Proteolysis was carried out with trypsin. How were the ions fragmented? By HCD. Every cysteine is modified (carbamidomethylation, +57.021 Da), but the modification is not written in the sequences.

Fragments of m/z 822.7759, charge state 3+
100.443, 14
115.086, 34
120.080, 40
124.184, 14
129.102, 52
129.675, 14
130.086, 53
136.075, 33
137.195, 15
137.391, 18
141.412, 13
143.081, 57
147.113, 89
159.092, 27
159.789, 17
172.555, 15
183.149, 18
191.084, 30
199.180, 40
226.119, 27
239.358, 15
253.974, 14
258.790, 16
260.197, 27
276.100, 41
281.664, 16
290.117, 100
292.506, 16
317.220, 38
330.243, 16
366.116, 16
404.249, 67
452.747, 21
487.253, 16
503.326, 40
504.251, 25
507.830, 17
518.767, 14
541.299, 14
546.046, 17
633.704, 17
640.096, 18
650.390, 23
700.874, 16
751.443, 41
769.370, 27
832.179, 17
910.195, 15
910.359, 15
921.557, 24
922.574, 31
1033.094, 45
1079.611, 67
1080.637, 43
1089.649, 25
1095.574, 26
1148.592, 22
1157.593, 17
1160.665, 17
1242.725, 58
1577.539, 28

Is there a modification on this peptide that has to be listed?
Yes, list oxidation on M3.

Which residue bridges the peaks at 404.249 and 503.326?
The interval measures 99.077 and matches valine (V), residue mass 99.068.

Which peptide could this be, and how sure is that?
AAM(ox)ITHQRIWYGTGLTFVSGLK
Certainty: probable, 90%

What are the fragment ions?
  147.113 y1 +K
  260.197 y2 +L
  317.220 y3 +G
  404.249 y4 +S
  503.326 y5 +V
  650.390 y6 +F
  751.443 y7 +T
  921.557 y9 +GL
  1079.611 y11 +GT
  143.081 b2 +AA
  290.117 b3 +M(ox)
  504.251 b5 +IT
  769.370 b7 +HQ
  129.102 y1-H2O
  130.086 y1-NH3
  226.119 b3-CH4SO
  115.086 a2
  120.080 imm. F
  136.075 imm. Y
  159.092 imm. W

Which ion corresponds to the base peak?
The annotation at m/z 290.117 is b3, which stands for the first 3 residues (AAM), charge 1+.